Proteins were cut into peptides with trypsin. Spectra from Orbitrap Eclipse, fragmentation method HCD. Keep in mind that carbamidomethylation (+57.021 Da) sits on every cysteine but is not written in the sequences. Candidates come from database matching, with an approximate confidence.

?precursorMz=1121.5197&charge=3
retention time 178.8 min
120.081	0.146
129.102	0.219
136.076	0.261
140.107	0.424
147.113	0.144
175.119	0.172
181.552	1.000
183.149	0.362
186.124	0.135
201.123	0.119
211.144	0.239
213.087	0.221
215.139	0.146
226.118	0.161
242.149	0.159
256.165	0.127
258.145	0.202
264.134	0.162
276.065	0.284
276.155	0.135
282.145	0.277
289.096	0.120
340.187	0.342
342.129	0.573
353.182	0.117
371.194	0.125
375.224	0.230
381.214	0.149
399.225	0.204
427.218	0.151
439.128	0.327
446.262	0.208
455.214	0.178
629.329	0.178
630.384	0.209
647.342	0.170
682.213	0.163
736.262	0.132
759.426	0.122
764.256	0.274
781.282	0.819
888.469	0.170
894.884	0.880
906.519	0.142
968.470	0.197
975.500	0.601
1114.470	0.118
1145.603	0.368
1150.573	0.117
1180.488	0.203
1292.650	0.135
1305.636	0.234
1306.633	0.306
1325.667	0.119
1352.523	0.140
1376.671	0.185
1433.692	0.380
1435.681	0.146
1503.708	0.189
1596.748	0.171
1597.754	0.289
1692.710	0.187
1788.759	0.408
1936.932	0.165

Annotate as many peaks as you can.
[(147.113, "y1"), (276.155, "y2"), (375.224, "y3"), (446.262, "y4"), (630.384, "y5"), (759.426, "y6"), (888.469, "y7"), (975.500, "y8"), (1145.603, "y10"), (1305.636, "y11"), (1376.671, "y12"), (1433.692, "y13"), (1596.748, "y14"), (968.470, "y17²⁺"), (276.065, "b2"), (439.128, "b3"), (682.213, "b5"), (781.282, "b6"), (129.102, "y1-H2O"), (258.145, "y2-H2O"), (764.256, "b6-NH3"), (289.096, "GAC internal"), (340.187, "PLE internal"), (399.225, "VPTT internal"), (647.342, "PTTVFT internal"), (120.081, "imm F"), (136.076, "imm Y"), (1306.633, "y11 M+1"), (1597.754, "y14 M+1")]

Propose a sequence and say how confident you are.
CDYENVPTTVFTPLEYGACGLSEEK[Propionyl]AVEK
Posterior probability: 0.90
Other candidates: none close

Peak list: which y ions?
y1, y2, y3, y4, y5, y6, y7, y8, y10, y11, y12, y13, y14 and y17.

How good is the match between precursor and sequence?
m/z calculated: 1121.5196. Resulting error: +0.1 ppm.

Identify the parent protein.
Thioredoxin reductase 1, cytoplasmic (TXNRD1, Q16881, Homo sapiens), residues 515 to 543.

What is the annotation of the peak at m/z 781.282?
m/z 781.282 is due to b6, that is, the first 6 residues (CDYENV), charge 1+.